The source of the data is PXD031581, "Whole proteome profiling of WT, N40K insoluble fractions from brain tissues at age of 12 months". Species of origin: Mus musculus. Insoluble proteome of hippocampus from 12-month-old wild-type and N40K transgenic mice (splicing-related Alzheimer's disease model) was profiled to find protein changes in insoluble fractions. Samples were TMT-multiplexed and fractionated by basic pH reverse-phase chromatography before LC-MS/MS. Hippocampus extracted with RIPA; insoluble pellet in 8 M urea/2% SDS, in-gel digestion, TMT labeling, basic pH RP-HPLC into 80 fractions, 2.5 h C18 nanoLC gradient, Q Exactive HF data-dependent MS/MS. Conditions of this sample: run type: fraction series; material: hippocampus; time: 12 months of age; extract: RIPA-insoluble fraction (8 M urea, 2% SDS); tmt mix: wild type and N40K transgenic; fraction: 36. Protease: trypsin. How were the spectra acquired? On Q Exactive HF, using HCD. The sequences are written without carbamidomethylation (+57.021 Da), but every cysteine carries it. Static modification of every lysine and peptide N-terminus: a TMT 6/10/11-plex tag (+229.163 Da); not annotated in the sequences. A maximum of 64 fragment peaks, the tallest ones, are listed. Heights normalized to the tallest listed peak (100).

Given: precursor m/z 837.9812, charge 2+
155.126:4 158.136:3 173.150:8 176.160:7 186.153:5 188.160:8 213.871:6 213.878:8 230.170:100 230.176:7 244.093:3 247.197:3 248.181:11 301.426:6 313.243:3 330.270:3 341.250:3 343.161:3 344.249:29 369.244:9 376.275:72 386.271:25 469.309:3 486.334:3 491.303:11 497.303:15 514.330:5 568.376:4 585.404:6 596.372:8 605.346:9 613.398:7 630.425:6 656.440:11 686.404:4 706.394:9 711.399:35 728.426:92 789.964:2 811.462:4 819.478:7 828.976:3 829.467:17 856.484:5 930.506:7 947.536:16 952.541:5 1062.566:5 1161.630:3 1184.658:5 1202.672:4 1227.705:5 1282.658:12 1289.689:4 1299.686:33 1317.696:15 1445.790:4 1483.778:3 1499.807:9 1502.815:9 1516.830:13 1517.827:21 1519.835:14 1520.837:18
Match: RQVDQLTNDK, secure, 99%
Precursor error: +0.7 ppm | Share of listed intensity explained: 66% | Bonds covered: 9 of 9 | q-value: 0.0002 | Organism: Mus musculus | Measured neutral mass: 1673.948 Da
Peaks accounted for: 376.275 = y1+, 491.303 = y2+, 605.346 = y3+, 706.394 = y4+, 819.478 = y5+, 947.536 = y6+, 1062.566 = y7+, 1161.630 = y8+, 1289.689 = y9+, 386.271 = b1+, 514.330 = b2+, 613.398 = b3+, 728.426 = b4+, 856.484 = b5+, 1184.658 = b8+, 1299.686 = b9+, 930.506 = y6-NH3+, 497.303 = b2-NH3+, 596.372 = b3-NH3+, 711.399 = b4-NH3+, 952.541 = b6-NH3+, 1282.658 = b9-NH3+, 486.334 = a2+, 585.404 = a3+, 828.976 = prec-H2O++, 829.467 = prec-NH3++, 244.093 = internal-DQ, 343.161 = internal-QVD, 230.170 = cleaved tag